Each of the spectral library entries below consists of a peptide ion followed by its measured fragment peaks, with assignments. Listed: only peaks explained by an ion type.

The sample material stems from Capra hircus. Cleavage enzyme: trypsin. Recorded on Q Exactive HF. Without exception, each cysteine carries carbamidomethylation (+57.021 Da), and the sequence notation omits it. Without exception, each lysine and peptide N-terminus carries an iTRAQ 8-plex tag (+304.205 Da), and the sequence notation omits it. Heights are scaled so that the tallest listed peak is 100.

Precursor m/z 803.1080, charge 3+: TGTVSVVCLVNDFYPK
Peak: 133.043 / 36 "immonium C(cam)"
Peak: 136.076 / 17 "immonium Y"
Peak: 169.098 / 4 "internal VS-H2O"
Peak: 187.107 / 4 "internal VS"
Peak: 230.078 / 12 "internal ND"
Peak: 246.127 / 15 "internal CL-CO"
Peak: 260.107 / 8 "internal VC"
Peak: 274.123 / 9 "internal CL"
Peak: 274.687 / 7 "y2++"
Peak: 305.210 / 11 "cleaved tag"
Peak: 329.145 / 7 "internal VND"
Peak: 373.191 / 8 "internal VCL"
Peak: 406.256 / 7 "b1"
Peak: 451.315 / 28 "y1"
Peak: 463.276 / 7 "b2"
Peak: 546.315 / 4 "b3-H2O"
Peak: 548.368 / 100 "y2"
Peak: 564.327 / 18 "b3"
Peak: 635.396 / 4 "a4"
Peak: 645.387 / 7 "b4-H2O"
Peak: 663.395 / 22 "b4"
Peak: 711.438 / 10 "y3"
Peak: 732.416 / 36 "b5-H2O"
Peak: 750.428 / 43 "b5"
Peak: 821.495 / 6 "a6"
Peak: 831.489 / 27 "b6-H2O"
Peak: 849.496 / 44 "b6"
Peak: 858.500 / 5 "y4"
Peak: 948.561 / 40 "b7"
Peak: 973.534 / 5 "y5"
Peak: 1108.599 / 19 "b8"
Conf.: near certain, 99%

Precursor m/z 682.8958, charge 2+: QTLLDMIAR
Peak: 112.087 / 10 "immonium R-NH3"
Peak: 158.093 / 13 "y1-NH3"
Peak: 175.119 / 93 "y1"
Peak: 229.130 / 19 "y2-NH3"
Peak: 246.157 / 13 "y2"
Peak: 342.207 / 9 "y3-NH3"
Peak: 359.245 / 10 "y3"
Peak: 360.160 / 14 "internal LDM"
Peak: 433.269 / 36 "b1"
Peak: 490.282 / 100 "y4"
Peak: 534.314 / 11 "b2"
Peak: 605.313 / 25 "y5"
Peak: 647.396 / 14 "b3"
Peak: 718.390 / 18 "y6"
Peak: 831.473 / 25 "y7"
Peak: 875.506 / 39 "b5"
Peak: 932.529 / 34 "y8"
Peak: 1006.545 / 8 "b6"
Conf.: near certain, 99%

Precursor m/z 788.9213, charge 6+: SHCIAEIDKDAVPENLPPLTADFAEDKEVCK
Peak: 110.071 / 14 "immonium H"
Peak: 133.043 / 11 "immonium C(cam)"
Peak: 183.149 / 20 "internal LP-CO"
Peak: 199.107 / 17 "internal PE-CO"
Peak: 211.145 / 13 "internal LP"
Peak: 227.103 / 49 "internal PE"
Peak: 305.211 / 25 "cleaved tag"
Peak: 308.196 / 16 "internal LPP"
Peak: 341.145 / 93 "internal PEN"
Peak: 345.170 / 52 "b3++"
Peak: 392.244 / 14 "b1"
Peak: 401.712 / 33 "b4++"
Peak: 437.231 / 39 "b5++"
Peak: 451.317 / 23 "y1"
Peak: 454.230 / 24 "internal PENL"
Peak: 501.753 / 48 "b6++"
Peak: 529.301 / 17 "b2"
Peak: 548.332 / 10 "internal DK"
Peak: 554.973 / 12 "b9+++"
Peak: 558.296 / 11 "b7++"
Peak: 593.315 / 76 "b10+++"
Peak: 595.305 / 18 "internal PPLTAD"
Peak: 611.345 / 30 "y2"
Peak: 616.996 / 49 "b11+++"
Peak: 636.390 / 21 "y5++"
Peak: 650.018 / 18 "b12+++"
Peak: 689.332 / 13 "b3"
Peak: 710.414 / 15 "y3"
Peak: 718.438 / 10 "internal KDAV"
Peak: 734.401 / 10 "internal DKDA"
Peak: 776.751 / 35 "y15+++"
Peak: 793.938 / 15 "y8++"
Peak: 867.475 / 20 "y9++"
Peak: 873.454 / 10 "b5"
Peak: 889.474 / 42 "b10++"
Peak: 924.988 / 72 "b11++"
Peak: 974.524 / 100 "b12++"
Peak: 1002.499 / 13 "b6"
Peak: 1011.024 / 18 "y12++"
Peak: 1116.093 / 22 "y14++"
Peak: 1144.595 / 14 "b15++"
Peak: 1230.610 / 10 "b8"
Conf.: near certain, 98%

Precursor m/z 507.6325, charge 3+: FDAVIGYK
Peak: 136.076 / 68 "immonium Y"
Peak: 171.113 / 5 "internal AV"
Peak: 305.209 / 15 "cleaved tag"
Peak: 424.282 / 5 "a1"
Peak: 451.315 / 44 "y1"
Peak: 452.278 / 18 "b1"
Peak: 567.305 / 100 "b2"
Peak: 610.341 / 12 "a3"
Peak: 614.379 / 12 "y2"
Peak: 638.341 / 96 "b3"
Peak: 654.371 / 5 "y3-NH3"
Peak: 671.401 / 28 "y3"
Peak: 709.414 / 12 "a4"
Peak: 737.408 / 32 "b4"
Peak: 784.486 / 6 "y4"
Conf.: near certain, 99%

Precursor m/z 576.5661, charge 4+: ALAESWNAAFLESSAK
Peak: 102.056 / 39 "immonium E"
Peak: 158.092 / 12 "internal NA-CO"
Peak: 159.091 / 100 "immonium W"
Peak: 186.088 / 19 "internal NA"
Peak: 301.129 / 12 "internal WN"
Peak: 305.209 / 10 "cleaved tag"
Peak: 376.246 / 98 "b1"
Peak: 451.313 / 80 "y1"
Peak: 489.331 / 63 "b2"
Peak: 505.327 / 13 "y2-NH3"
Peak: 522.352 / 31 "y2"
Peak: 560.367 / 57 "b3"
Peak: 609.382 / 28 "y3"
Peak: 689.411 / 39 "b4"
Peak: 696.421 / 20 "y4"
Peak: 758.433 / 20 "b5-H2O"
Peak: 776.446 / 31 "b5"
Peak: 825.461 / 21 "y5"
Conf.: near certain, 99%